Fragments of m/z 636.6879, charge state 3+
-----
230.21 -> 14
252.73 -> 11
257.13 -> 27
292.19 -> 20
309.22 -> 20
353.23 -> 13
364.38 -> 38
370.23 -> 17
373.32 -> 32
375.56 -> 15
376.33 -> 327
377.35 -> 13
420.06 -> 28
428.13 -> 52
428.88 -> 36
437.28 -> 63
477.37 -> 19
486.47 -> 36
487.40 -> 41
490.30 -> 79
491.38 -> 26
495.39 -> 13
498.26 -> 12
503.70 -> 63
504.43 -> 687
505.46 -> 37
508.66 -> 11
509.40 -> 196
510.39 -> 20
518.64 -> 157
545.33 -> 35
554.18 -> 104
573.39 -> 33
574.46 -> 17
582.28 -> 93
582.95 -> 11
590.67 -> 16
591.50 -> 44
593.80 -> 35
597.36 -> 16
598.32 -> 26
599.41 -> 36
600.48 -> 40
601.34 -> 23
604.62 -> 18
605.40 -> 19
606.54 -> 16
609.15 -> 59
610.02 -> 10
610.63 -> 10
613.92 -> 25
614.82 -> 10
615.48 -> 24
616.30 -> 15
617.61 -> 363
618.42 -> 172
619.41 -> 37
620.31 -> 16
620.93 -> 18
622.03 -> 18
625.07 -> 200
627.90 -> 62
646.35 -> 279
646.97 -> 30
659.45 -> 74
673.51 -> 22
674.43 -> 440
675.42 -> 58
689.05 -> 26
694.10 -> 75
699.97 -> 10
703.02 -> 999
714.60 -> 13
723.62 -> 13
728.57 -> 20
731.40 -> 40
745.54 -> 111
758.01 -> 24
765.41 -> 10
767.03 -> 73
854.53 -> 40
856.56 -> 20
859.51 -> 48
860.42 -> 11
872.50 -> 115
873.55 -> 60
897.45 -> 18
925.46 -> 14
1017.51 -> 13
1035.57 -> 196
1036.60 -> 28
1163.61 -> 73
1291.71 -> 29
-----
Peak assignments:
y4++ 373.32
y1 376.33
y1 13C 377.35
y2-H2O 486.47
y2-NH3 487.40
y2 504.43
y2 13C 505.46
b7-H2O++ 509.40
b7++ or y6++ 518.64
b3 545.33
b8-H2O++ 573.39
b8++ 582.28
y3-H2O 599.41
y3-NH3 600.48
y3 617.61
y3 13C 618.42
b9++ 646.35
b4 674.43
b4 13C 675.42
b10++ 703.02
y4-NH3 728.57
y4 745.54
b11-H2O++ 758.01
b11++ 767.03
b6-H2O 854.53
y5-NH3 856.56
b6 872.50
b7 1035.57
b8 1163.61
b9 1291.71
Best match: [+229.1629]-DSLEPTYQQLQK[+229.1629]
Estimated confidence: secure
Next best: n/a
Modifications: a TMT 6/10/11-plex tag on the N-terminus and a TMT 6/10/11-plex tag on K12; Monoisotopic mass: 1907.0406 Da; Mass error: +0.7 ppm; Bonds covered: 8 of 11; Source protein: Tetratricopeptide repeat protein 28 (TTC28, Q96AY4); Position in protein: 177-188; Taxon: Homo sapiens; Residues the ladder does not order: D1-L3, P5-T6

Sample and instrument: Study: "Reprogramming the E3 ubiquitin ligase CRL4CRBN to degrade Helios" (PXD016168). The sample was prepared from Homo sapiens. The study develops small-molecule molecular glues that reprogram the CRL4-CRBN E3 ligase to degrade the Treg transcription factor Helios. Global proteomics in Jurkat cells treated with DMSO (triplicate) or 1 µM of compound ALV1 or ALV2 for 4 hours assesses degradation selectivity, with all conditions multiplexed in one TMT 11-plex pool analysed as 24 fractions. Sample conditions: run type: fraction series; strain: Jurkat; material: cells; health: T-cell acute lymphoblastic leukemia cell line; time: 4 hours; tmt channels: vehicle (DMSO) x3, ALV1 1 µM, ALV2 1 µM; fraction: 11. For digestion, trypsin was used. Acquisition: CID on Orbitrap Fusion Lumos. Fragment tolerance: 0.5 m/z.